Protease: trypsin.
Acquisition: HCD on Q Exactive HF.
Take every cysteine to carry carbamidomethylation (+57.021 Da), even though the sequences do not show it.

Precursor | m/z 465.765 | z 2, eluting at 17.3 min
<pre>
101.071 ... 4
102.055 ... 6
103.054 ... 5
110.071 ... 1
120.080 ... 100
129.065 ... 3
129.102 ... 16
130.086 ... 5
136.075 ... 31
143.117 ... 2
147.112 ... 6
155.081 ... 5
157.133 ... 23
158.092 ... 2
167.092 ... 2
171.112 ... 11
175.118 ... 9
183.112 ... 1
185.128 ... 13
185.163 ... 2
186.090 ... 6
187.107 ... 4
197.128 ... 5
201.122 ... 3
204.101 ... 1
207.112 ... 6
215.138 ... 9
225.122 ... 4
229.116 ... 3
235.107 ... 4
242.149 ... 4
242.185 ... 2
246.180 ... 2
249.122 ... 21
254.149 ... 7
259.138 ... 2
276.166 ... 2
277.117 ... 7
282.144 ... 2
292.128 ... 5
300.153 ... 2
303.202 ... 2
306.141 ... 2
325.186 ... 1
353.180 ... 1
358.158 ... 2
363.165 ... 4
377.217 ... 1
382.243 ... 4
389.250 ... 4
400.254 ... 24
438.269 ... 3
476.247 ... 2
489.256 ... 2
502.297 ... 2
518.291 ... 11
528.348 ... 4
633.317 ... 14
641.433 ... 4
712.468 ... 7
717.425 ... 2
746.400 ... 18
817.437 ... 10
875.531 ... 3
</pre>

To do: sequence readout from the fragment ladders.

The precursor sits at m/z 465.765 with charge 2+, so the neutral mass is 929.515 Da.

The y-ion series, read from the C-terminus, with a start of 19.018 (water plus a proton):
y1 175.118: +156.100 = R
y2 276.166: +101.048 = T
y3 389.250: +113.084 = L/I
y4 518.291: +129.041 = E
y5 633.317: +115.026 = D
y6 746.400: +113.083 = L/I
y7 817.437: +71.037 = A
Last y ion to MH+: 113.09 = L/I

We match the spectrum to LALDELTR, calculated mass 929.518 Da. Caveat: nothing in these steps tells L from I.

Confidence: almost certain
What each peak is:
102.055	E immonium
157.133	a2+
158.092	y1-NH3+
175.118	y1+
185.128	b2+
259.138	y2-NH3+
276.166	y2+
300.153	int ALD
358.158	int LDE
389.250	y3+
518.291	y4+
633.317	y5+
746.400	y6+
817.437	y7+
Likely interfering peptide: FELGAYALKPGVK, 3+, precursor 464.93. Ions: y1+ 147.112, y2+ 246.180, b2+ 277.117, y3+ 303.202, y4+ 400.254, y5+ 528.348, y6+ 641.433, y7+ 712.468, y8+ 875.531